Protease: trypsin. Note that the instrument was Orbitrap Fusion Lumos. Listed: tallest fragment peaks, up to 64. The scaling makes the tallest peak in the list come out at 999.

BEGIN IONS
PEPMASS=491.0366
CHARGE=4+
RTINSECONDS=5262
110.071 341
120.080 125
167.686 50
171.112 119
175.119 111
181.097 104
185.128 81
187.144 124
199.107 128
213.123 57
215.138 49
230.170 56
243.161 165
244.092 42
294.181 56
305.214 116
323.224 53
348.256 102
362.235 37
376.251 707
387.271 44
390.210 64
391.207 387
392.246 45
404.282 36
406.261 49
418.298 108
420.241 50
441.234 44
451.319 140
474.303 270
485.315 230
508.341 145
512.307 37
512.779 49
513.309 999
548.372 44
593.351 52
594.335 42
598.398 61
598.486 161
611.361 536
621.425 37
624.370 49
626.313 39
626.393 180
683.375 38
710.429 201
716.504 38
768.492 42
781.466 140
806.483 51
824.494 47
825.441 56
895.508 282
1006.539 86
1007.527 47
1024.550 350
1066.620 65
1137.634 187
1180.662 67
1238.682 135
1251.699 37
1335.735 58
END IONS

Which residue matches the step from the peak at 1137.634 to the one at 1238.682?
The residue mass of threonine (T) is 101.048, which matches the gap of 101.048.

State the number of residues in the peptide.
Peptide length = 15 residues.

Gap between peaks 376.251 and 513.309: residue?
Subtraction gives 137.058, which matches the residue mass of histidine (H) (137.059).

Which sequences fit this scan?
{"[TMTpro]-AHLPTIENAVHSVLR": "high"}

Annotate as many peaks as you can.
513.309 -> b2, 376.251 -> b1, 611.361 -> y5, 1024.550 -> y9, 110.071 -> H immonium, 895.508 -> y8, 474.303 -> y4, 485.315 -> a2, 710.429 -> y6, 1137.634 -> y10, 626.393 -> b3, 781.466 -> y7, 1238.682 -> y11, 199.107 -> int. PT, 187.144 -> int. TI-CO, 171.112 -> int. AV, 305.214 -> tag ion, 175.119 -> y1, 181.097 -> int. PT-H2O, 348.256 -> a1, 1006.539 -> y9-H2O, 1180.662 -> b8, 1066.620 -> b7, 598.398 -> a3, 1335.735 -> y12, 593.351 -> y5-H2O, 806.483 -> b5-H2O, 512.779 -> y9++, 215.138 -> int. TI, 1007.527 -> y9-NH3, 824.494 -> b5, 441.234 -> int. PTIE, 387.271 -> y3, 244.092 -> int. EN, 594.335 -> y5-NH3, 626.313 -> int. PTIENA, 1251.699 -> b9

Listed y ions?
y1, y3, y4, y5, y6, y7, y8, y9, y10, y11 and y12.

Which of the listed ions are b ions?
b1, b2, b3, b5, b7, b8 and b9.

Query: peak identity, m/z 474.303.
The ion y4 gives the peak at m/z 474.303; it corresponds to the last 4 residues (SVLR), charge 1+.

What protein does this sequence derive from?
IKBKB interacting protein (Ikbip, E9QMH7), residues 268 to 282.